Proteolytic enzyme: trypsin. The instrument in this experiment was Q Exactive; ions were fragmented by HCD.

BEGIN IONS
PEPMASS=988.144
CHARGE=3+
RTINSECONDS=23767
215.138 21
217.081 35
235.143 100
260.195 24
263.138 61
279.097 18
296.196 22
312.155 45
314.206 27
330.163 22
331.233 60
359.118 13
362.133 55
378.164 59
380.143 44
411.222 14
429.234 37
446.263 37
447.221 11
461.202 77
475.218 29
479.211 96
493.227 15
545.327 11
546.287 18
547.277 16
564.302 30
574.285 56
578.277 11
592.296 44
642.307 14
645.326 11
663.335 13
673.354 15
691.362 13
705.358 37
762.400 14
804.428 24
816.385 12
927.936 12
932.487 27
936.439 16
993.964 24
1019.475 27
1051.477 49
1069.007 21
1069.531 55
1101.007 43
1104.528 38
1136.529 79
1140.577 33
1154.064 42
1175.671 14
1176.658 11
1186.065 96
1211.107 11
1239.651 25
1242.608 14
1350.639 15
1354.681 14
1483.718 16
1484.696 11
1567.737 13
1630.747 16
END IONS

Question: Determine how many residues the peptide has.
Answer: The peptide has 26 residues.

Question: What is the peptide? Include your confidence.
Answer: {"VYDTIVAVDDQLM(ox)EDVAHQVC(cam)VDALK": "99%"}

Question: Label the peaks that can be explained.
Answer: 235.143 = a2, 479.211 = b4, 1186.065 = y21++, 1136.529 = y20++, 461.202 = b4-H2O, 263.138 = b2, 331.233 = y3, 378.164 = b3, 574.285 = b5-H2O, 1069.531 = y9, 362.133 = int YDT-H2O, 1051.477 = y18++, 312.155 = int DTI-H2O, 380.143 = int YDT, 592.296 = b5, 1101.007 = y19++, 1154.064 = y21-CH4SO++, 1104.528 = y20-CH4SO++, 446.263 = y4, 429.234 = y4-NH3, 705.358 = y6, 217.081 = int DT, 1140.577 = y10, 564.302 = a5, 932.487 = y8, 1019.475 = y18-CH4SO++, 314.206 = y3-NH3, 1239.651 = y11, 804.428 = y7, 993.964 = y17++, 260.195 = y2, 330.163 = int DTI, 215.138 = int TI, 1069.007 = y19-CH4SO++, 279.097 = int YD, 1483.718 = y13, 1630.747 = y14, 936.439 = y16++, 673.354 = b6-H2O, 493.227 = int YDTI, 1350.639 = y24++, 1354.681 = y12, 1242.608 = y22++, 762.400 = b7, 691.362 = b6, 359.118 = int DDQ, 927.936 = y16-NH3++, 545.327 = y5